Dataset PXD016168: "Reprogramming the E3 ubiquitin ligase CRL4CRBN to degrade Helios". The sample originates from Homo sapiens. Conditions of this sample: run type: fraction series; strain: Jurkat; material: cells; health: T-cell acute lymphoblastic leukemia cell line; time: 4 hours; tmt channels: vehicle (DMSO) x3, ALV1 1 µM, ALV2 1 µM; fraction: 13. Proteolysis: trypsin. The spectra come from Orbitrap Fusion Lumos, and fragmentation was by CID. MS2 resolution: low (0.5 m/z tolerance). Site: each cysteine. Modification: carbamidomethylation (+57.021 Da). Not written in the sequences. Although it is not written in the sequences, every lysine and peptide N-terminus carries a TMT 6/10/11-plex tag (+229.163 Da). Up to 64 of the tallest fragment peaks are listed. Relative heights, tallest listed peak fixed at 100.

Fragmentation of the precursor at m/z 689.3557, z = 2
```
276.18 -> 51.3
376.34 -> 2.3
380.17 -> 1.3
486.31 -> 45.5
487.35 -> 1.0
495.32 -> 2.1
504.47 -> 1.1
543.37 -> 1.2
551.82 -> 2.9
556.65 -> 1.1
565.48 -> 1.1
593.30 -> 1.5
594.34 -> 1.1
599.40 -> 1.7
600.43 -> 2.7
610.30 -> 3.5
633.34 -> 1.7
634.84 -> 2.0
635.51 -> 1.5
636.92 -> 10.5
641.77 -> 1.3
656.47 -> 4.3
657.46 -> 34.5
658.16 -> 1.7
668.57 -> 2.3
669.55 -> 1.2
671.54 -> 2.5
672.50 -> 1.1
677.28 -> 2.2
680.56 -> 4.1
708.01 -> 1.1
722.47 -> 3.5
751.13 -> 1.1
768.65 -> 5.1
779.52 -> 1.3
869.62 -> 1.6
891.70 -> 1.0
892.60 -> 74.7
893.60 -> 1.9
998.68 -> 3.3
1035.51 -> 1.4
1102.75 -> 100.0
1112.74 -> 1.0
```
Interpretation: SNYQGLPLPC (secure, 99%)
Modifications: only the fixed ones
Precursor error: +0.5 ppm
Bond coverage: 4 of 9
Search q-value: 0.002
From protein: SRSF protein kinase 1 (SRPK1, Q96SB4)
Species: Homo sapiens
Specificity: one end was not made by the enzyme
Stretches of unproven order: S1-Q4, P7-L8, P9-C10
Peak assignments: 1102.75 b8 | 892.60 b6 | 276.18 y2 | 486.31 y4 | 656.47 y6 | 680.56 precursor-18^2 | 722.47 b4 | 893.60 b6 isotope | 779.52 b5 | 487.35 y4 isotope